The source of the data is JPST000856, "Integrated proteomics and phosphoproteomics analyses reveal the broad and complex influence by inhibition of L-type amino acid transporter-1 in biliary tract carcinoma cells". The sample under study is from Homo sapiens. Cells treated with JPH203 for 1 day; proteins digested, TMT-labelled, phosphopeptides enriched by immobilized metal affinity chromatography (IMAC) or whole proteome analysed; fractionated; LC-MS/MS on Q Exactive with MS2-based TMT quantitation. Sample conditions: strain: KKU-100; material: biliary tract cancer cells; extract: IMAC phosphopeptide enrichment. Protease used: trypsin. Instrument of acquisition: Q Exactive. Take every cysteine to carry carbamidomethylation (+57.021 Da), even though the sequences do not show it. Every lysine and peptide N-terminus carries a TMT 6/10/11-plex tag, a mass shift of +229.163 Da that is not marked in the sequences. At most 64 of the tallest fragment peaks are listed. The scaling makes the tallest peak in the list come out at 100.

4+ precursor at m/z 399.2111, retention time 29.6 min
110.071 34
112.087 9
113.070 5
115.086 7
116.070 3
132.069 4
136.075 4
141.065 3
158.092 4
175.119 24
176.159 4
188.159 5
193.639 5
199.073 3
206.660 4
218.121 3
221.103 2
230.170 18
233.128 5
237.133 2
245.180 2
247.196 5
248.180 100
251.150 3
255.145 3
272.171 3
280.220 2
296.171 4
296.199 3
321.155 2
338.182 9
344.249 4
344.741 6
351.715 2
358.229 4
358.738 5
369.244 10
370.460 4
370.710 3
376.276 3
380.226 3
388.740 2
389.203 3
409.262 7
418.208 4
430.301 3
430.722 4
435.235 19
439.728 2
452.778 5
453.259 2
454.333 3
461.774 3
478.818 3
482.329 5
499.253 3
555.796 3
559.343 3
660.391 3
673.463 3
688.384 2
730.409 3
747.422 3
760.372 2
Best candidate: RIHT[+79.9663]GERPYR - 0.60; RLHT[+79.9663]GERPYR - 0.35
Matched peaks (first sequence): immonium H at 110.071 | immonium R-NH3 at 112.087 | immonium Y at 136.075 | y1-NH3 at 158.092 | y1 at 175.119 | b1 2+ at 193.639 | y3 2+ at 218.121 | tag ion at 230.170 | y4 2+ at 296.171 | y2-NH3 at 321.155 | y2 at 338.182 | b5-H3PO4 2+ at 388.740 | y6 2+ at 389.203 | y3-NH3 at 418.208 | y7-H3PO4 2+ at 430.722 | y3 at 435.235 | b6-H3PO4 2+ at 453.259 | b2-NH3 at 482.329 | y8-H3PO4 2+ at 499.253 | y9-H3PO4 2+ at 555.796 | y6-NH3 at 760.372